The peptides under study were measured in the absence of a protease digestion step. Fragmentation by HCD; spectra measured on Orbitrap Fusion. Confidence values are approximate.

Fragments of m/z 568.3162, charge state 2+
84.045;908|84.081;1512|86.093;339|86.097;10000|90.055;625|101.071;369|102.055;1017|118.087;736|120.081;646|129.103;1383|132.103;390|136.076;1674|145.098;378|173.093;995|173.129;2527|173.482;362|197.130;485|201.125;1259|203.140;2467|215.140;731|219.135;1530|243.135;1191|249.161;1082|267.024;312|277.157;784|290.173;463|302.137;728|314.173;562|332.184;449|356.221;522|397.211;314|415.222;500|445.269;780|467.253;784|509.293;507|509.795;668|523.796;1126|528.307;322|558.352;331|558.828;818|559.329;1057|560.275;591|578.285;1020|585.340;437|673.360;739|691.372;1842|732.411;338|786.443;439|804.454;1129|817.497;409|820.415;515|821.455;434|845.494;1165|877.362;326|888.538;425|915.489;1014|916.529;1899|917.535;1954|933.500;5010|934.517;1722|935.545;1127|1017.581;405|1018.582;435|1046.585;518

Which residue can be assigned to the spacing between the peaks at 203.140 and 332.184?
The interval measures 129.044 and matches glutamate (E), residue mass 129.043.

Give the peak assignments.
90.055 is y(1); 203.140 is y(2); 332.184 is y(3); 445.269 is y(4); 558.352 is y(5); 277.157 is b(2); 578.285 is b(5); 691.372 is b(6); 804.454 is b(7); 933.500 is b(8); 1046.585 is b(9); 314.173 is y(3)-H2O; 560.275 is b(5)-H2O; 673.360 is b(6)-H2O; 786.443 is b(7)-H2O; 915.489 is b(8)-H2O; 249.161 is a(2); 1018.582 is a(9); 145.098 is internal TA-CO; 173.093 is internal TA; 197.130 is internal LT-H2O; 215.140 is internal LT; 243.135 is internal EI; 302.137 is internal TAE; 356.221 is internal EIL; 415.222 is internal LTAE; 84.045 is imm. E-H2O; 86.097 is imm. L/I; 102.055 is imm. E; 136.076 is imm. Y

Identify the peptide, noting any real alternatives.
YLTAEILELA, secure
Probable second peptide in the scan: SLLDRFLATV (2+), giving 118.087 is y(1); 201.125 is b(2); 219.135 is y(2); 290.173 is y(3); 585.340 is b(5); 732.411 is b(6); 821.455 is y(7); 845.494 is b(7); 916.529 is b(8); 1017.581 is b(9)